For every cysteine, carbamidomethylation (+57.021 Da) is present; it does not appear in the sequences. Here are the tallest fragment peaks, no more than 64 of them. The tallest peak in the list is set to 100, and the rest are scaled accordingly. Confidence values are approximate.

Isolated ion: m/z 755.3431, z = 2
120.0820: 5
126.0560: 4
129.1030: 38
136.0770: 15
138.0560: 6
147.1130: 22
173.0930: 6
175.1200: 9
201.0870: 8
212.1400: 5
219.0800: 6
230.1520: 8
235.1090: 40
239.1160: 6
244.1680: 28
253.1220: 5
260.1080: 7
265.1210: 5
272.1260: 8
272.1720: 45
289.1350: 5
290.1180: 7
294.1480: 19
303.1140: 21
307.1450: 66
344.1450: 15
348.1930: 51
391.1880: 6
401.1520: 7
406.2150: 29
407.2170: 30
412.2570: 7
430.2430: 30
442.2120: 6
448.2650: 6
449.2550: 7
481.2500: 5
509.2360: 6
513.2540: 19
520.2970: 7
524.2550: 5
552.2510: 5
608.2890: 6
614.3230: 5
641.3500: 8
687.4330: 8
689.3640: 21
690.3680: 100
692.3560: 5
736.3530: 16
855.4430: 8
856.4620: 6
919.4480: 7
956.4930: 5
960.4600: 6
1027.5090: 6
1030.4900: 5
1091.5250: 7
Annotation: 136.0770 = immonium Y, 173.0930 = a2, 201.0870 = b2, 239.1160 = y2-CH4SO, 272.1260 = b3, 303.1140 = y2, 401.1520 = b4-H2O, 449.2550 = y4-CH4SO, 513.2540 = y4, 641.3500 = y5, 855.4430 = y7-CH4SO, 919.4480 = y7, 956.4930 = y8-CH4SO, 1030.4900 = b10-CH4SO, 1091.5250 = y9
Proposed peptide: EAAM[Oxidation]ATYDKPIHM[Oxidation]
Assignment confidence: 0.90
Modified residues: oxidation on M4 and oxidation on M13
Formula: C64H100N16O22S2
Theoretical neutral mass: 1508.6640 Da
Precursor error: +5.1 ppm
Bonds covered: 7 of 12
Residues whose order the peaks leave open: E1-A2, A5-T6, Y7-D8, P10-I11, H12-M13

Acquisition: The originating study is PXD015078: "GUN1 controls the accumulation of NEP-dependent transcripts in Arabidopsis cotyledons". Sample organism: Arabidopsis thaliana. The sample: strain: Col-0; genotype: wild type; material: seedlings (cotyledons); treatment: none (no lincomycin); time: 6 days after sowing; extract: soluble protein fraction. Protein digestion was performed with trypsin. Instrument of acquisition: Q Exactive.